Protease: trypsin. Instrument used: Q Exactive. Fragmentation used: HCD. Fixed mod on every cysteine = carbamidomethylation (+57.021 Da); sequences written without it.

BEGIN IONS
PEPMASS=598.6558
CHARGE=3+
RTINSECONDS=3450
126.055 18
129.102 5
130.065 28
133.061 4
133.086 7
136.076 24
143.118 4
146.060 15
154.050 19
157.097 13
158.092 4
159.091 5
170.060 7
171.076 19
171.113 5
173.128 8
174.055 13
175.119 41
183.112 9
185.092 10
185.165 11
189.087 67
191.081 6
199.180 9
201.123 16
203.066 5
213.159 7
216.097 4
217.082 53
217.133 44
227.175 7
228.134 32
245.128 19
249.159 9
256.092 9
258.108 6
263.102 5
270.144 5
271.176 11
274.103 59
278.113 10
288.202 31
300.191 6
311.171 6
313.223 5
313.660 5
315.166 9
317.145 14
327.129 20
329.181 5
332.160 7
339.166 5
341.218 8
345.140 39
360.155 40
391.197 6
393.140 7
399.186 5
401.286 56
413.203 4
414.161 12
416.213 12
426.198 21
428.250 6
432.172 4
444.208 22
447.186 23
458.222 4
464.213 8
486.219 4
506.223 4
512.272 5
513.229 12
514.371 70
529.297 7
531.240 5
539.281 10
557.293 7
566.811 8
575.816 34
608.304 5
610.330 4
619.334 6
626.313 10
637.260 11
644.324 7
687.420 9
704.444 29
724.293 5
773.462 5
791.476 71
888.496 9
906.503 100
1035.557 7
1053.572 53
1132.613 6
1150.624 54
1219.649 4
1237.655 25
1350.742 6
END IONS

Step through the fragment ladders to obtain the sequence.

The precursor ion at m/z 598.6558 carries charge 3+, so its neutral mass is 1792.946 Da.

We read the y series from the C-terminus, starting from water plus a proton (19.018):
y1 175.119: +156.101 = R
y2 288.202: +113.083 = L/I
y3 401.286: +113.084 = L/I
y4 514.371: +113.085 = L/I
y5 704.444: +190.073 = W(+3.99)
y6 791.476: +87.032 = S
y7 906.503: +115.027 = D
y8 1053.572: +147.069 = F
y9 1150.624: +97.052 = P
y10 1237.655: +87.031 = S
y11 1350.742: +113.087 = L/I
The gap from the last y ion to the whole peptide (MH+) is 443.21, which corresponds to an unassigned stretch

In the b series, reading runs from the N-terminus and begins at a proton (1.007):
b2 217.082: +216.075 = tentatively D + T, or E + S, order unknown
b3 274.103: +57.021 = G
b4 345.140: +71.037 = A
b5 444.208: +99.068 = V
b6 557.293: +113.085 = L/I
b7 644.324: +87.031 = S

The steps fix <216.075>GAVLSPFDSW[+3.9949]LLLR, where a mass stands for residues that they leave open. Any L could be I.

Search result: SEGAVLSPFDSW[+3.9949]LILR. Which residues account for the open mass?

Gap 216.075 -> SE (216.075)
Total: 1792.936 Da calculated, 1792.946 Da from the precursor.

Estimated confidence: 0.90
Peak assignments:
int(AV-CO) 143.118
int(SP-CO) 157.097
y1-NH3 158.092
immonium W 159.091
int(AV) 171.113
int(LS-CO) 173.128
y1 175.119
int(LS-H2O) 183.112
int(SP) 185.092
int(VL-CO) 185.165
a2 189.087
int(LI-CO) 199.180
int(LS) 201.123
int(DS) 203.066
int(VL) 213.159
b2 217.082
int(PF-CO) 217.133
int(LI) 227.175
int(GAV) 228.134
int(PF) 245.128
b3-H2O 256.092
int(EGA) 258.108
int(FD) 263.102
y2-NH3 271.176
b3 274.103
int(SW[+3.9949]) 278.113
y2 288.202
int(VLS) 300.191
a4 317.145
b4-H2O 327.129
int(SPF) 332.160
int(GAVL) 341.218
b4 345.140
int(PFD) 360.155
int(SW[+3.9949]L) 391.197
int(DSW[+3.9949]) 393.140
y3 401.286
a5 416.213
b5-H2O 426.198
b5 444.208
int(SPFD) 447.186
int(DSW[+3.9949]L) 506.223
y4 514.371
a6 529.297
b6-H2O 539.281
b6 557.293
y9-H2O^2+ 566.811
y9^2+ 575.816
y10-H2O^2+ 610.330
y10^2+ 619.334
b7-H2O 626.313
int(PFDSW[+3.9949]) 637.260
b7 644.324
y5-NH3 687.420
y5 704.444
y6-H2O 773.462
y6 791.476
y7-H2O 888.496
y7 906.503
y8-H2O 1035.557
y8 1053.572
y9-H2O 1132.613
y9 1150.624
y10-H2O 1219.649
y10 1237.655
y11 1350.742